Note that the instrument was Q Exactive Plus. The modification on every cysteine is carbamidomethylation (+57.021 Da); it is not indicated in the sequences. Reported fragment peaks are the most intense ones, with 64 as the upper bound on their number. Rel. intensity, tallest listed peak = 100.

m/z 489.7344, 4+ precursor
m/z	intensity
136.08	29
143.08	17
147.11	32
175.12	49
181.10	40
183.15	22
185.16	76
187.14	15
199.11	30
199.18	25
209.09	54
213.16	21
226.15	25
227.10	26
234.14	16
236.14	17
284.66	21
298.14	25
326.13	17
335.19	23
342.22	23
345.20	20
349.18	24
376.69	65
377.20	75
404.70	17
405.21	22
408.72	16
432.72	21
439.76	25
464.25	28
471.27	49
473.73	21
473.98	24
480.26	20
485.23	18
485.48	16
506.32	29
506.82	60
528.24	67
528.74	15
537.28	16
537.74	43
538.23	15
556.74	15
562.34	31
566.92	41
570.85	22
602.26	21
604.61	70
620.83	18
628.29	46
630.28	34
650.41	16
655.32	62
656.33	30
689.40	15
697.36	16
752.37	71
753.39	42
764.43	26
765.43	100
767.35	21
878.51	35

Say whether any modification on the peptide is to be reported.
Yes, the following: oxidation on M14.

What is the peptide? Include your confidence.
GRKEPEFDDEPKFM[Oxidation]SK
Probability correct: 0.99
Runners-up: n/a

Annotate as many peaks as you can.
m/z 377.20: y6(2+)
m/z 528.24: y4
m/z 471.27: b4
m/z 537.74: b9(2+)
m/z 753.39: y6
m/z 630.28: y10(2+)
m/z 147.11: y1
m/z 656.33: y5
m/z 464.25: y4-CH4SO
m/z 349.18: b6(2+)
m/z 473.98: p-CH4SO(4+) 13C
m/z 342.22: b3
m/z 432.72: y7-H2O(2+)
m/z 602.26: b10(2+)
m/z 473.73: p-CH4SO(4+)
m/z 284.66: b5(2+)
m/z 345.20: y6-CH4SO(2+)
m/z 485.23: p-H2O(4+)
m/z 236.14: b4(2+)
m/z 485.48: p-NH3(4+)
m/z 697.36: b6
m/z 234.14: y2
m/z 528.74: b9-H2O(2+)
m/z 689.40: y6-CH4SO
m/z 556.74: y9(2+)

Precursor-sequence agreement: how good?
We calculate m/z 489.7346, so the error is -0.5 ppm.